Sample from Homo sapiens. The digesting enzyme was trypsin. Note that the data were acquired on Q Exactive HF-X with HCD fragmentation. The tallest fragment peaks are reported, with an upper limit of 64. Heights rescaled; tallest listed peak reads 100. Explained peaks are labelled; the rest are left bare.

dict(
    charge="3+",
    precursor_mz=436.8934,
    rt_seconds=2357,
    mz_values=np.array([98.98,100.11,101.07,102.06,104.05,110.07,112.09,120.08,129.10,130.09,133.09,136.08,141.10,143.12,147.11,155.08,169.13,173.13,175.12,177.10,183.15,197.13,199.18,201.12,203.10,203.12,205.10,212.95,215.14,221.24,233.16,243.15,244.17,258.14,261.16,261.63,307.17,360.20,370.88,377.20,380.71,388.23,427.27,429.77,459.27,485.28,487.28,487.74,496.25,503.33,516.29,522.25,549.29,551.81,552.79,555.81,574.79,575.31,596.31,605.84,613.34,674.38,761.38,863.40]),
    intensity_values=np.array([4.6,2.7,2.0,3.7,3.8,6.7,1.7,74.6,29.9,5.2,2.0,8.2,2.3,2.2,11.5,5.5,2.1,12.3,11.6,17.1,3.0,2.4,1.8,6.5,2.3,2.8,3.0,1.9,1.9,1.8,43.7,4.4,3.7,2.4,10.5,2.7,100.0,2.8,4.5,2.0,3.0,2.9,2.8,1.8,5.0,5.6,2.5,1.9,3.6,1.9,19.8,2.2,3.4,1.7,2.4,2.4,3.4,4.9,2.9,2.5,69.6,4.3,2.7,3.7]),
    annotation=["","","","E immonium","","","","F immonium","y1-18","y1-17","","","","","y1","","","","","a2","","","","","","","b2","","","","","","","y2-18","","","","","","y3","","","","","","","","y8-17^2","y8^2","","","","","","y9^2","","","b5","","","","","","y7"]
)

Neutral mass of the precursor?
1307.658 Da. Working: subtract the proton mass 1.00728 from the m/z, then multiply by 3.

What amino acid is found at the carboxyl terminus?
Lysine (K).

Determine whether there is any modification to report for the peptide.
None to report.

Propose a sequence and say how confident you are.
GFLKEEDLTEK [99%]

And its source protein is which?
Cystathionine beta-synthase (CBS, P35520), residues 395 to 405.

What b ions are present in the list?
b2 and b5.

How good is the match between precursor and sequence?
Against the calculated m/z of 436.8942, the error is -1.9 ppm.